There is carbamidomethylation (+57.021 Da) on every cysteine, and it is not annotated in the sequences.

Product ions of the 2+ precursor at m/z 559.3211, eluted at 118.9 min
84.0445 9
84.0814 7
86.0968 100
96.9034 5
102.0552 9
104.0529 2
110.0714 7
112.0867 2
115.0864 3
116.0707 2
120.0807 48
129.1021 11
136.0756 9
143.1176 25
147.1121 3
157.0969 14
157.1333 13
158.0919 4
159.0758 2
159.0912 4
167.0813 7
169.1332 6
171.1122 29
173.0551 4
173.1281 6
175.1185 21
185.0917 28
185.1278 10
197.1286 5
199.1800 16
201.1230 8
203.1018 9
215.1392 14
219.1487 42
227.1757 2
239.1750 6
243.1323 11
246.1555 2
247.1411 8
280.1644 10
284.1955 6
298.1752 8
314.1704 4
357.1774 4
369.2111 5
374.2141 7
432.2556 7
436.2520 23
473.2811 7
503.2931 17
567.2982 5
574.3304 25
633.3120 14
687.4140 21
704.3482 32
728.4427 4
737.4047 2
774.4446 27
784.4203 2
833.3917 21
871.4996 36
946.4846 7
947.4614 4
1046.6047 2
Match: FVPSLAASGIR
Conf.: secure
Modified residues: none
Molecular formula: C51H84N14O14
Backbone bonds with an ion: 7 of 10
Observed mass: 1116.628 Da
Annotated peaks:
ion	m/z
Imm-L/I	86.0968
Imm-R-NH3	112.0867
Imm-F	120.0807
int. PS-CO	157.0969
int. LA-CO	157.1333
y(1)-NH3	158.0919
int. AS	159.0758
int. PS-H2O	167.0813
int. VP-CO	169.1332
int. SL-CO	173.1281
y(1)	175.1185
int. PS	185.0917
int. LA	185.1278
int. VP	197.1286
int. SL	201.1230
a(2)	219.1487
b(2)	247.1411
int. PSL-H2O	280.1644
int. PSL	298.1752
int. PSLA	369.2111
y(4)	432.2556
y(9)^2	436.2520
y(5)	503.2931
y(6)	574.3304
y(7)	687.4140
y(8)	774.4446
y(9)	871.4996
Another precursor seems to contribute: VALEACVQAR [z=2] - b(2) 171.1122, y(2) 246.1555, b(3) 284.1955, y(3) 374.2141, y(4) 473.2811, y(5) 633.3120, y(6) 704.3482, y(7) 833.3917

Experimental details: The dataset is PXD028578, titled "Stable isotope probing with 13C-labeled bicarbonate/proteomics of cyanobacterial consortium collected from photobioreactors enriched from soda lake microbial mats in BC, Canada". The protease here was trypsin. Precursors were fragmented using HCD; instrument: Q Exactive.